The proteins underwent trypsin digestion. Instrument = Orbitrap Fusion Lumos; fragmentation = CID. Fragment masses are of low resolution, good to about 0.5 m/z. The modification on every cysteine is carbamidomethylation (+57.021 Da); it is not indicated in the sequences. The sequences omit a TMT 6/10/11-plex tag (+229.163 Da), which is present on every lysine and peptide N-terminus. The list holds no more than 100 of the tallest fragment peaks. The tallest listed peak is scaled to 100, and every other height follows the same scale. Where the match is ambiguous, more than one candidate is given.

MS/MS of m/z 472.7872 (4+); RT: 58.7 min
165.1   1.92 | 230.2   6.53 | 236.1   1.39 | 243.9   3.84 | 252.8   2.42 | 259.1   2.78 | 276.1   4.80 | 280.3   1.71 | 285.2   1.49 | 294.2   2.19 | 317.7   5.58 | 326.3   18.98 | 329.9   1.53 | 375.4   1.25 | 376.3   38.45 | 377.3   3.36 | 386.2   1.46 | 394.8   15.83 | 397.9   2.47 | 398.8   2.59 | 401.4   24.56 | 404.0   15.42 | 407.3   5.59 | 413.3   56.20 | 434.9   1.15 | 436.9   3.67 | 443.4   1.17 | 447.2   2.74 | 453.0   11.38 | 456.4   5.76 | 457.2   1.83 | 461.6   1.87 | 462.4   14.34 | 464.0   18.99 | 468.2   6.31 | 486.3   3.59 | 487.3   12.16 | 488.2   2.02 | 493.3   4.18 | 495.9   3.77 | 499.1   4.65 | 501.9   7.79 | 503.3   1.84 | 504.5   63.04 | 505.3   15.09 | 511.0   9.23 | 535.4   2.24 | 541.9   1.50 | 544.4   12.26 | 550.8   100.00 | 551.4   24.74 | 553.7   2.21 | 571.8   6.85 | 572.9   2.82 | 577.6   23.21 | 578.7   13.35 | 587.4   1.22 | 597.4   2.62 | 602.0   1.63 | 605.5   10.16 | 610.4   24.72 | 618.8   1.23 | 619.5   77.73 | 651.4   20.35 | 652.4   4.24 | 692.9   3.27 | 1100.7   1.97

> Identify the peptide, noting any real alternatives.
KVDALDHFQK
Confidence: 0.99
Not ruled out: none

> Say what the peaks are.
y1 = 376.3, y2 = 504.5, y2 2+ = 252.8, y3 2+ = 326.3, y4 2+ = 394.8, y7 2+ = 544.4, b1 2+ = 294.2, b3 2+ = 401.4, b4 2+ = 436.9, b5 2+ = 493.3, b6 = 1100.7, b6 2+ = 550.8, b7 2+ = 619.5, b7 3+ = 413.3, b8 2+ = 692.9, b8 3+ = 462.4, y2-H2O = 486.3, y2-NH3 = 487.3, y7-H2O 2+ = 535.4, b7-H2O 2+ = 610.4, y3 or y9 2+ = 651.4, y1 M+1 = 377.3, y2-NH3 M+1 = 488.2, y2 M+1 = 505.3